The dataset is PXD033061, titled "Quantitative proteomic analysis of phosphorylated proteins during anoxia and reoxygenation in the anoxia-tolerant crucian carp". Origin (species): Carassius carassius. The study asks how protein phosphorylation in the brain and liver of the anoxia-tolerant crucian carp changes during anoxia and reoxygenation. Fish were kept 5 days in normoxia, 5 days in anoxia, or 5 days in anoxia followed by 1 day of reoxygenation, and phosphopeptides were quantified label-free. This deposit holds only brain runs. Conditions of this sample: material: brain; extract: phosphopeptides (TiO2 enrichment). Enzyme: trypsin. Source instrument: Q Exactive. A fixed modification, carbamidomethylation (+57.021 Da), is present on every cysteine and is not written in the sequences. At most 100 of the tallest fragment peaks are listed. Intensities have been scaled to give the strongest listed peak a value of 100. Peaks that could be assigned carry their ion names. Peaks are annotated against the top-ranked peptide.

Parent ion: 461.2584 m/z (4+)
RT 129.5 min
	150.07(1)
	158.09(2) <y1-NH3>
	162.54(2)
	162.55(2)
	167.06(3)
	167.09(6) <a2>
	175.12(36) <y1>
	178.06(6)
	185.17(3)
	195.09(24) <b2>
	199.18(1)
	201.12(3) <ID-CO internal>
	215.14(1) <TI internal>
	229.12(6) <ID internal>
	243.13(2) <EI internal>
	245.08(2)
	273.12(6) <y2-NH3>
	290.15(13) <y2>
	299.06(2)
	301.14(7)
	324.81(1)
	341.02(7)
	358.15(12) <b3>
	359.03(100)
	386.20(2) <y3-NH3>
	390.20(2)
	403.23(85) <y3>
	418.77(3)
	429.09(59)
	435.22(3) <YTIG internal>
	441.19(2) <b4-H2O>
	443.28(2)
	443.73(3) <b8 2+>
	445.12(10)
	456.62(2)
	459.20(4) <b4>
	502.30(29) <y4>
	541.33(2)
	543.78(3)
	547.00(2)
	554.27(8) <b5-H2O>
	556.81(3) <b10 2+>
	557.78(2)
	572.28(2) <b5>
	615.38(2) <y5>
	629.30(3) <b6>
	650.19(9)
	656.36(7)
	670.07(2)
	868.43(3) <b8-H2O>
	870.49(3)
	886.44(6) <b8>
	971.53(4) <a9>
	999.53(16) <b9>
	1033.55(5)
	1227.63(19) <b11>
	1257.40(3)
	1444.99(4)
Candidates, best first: {"GHYTIGKEIIDLVLDR": 0.50, "GHYTIGKELIDIVLDR": 0.50}
Mass alone cannot separate the I and L versions.
Observed mass: 1841.004 Da